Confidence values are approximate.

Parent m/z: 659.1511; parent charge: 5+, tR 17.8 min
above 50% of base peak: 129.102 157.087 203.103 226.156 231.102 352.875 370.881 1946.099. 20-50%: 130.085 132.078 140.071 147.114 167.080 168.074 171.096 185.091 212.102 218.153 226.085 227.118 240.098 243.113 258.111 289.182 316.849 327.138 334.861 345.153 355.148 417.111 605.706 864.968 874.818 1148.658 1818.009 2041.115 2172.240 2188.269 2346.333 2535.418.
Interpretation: TENQTPSSTSAPKPGPRPGPRPGPRPGAQVAAK [tentative, 60%]
Observed mass: 3290.719 Da
Fragment annotation:
y1-H2O	129.102
y1-NH3	130.085
y1	147.114
a2	203.103
y2	218.153
b2	231.102
y12	1148.658
y20-NH3	1946.099
y22	2188.269
y24	2346.333

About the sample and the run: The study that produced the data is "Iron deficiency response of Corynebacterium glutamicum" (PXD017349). organism=Corynebacterium glutamicum ATCC 13032. Sample details: strain: ATCC 13032; genotype: wild type; material: cells; medium: glucose minimal medium; time: late exponential phase; treatment: regular iron; dose: 36 µM iron. Digestion was done with trypsin. The instrument was TripleTOF 6600.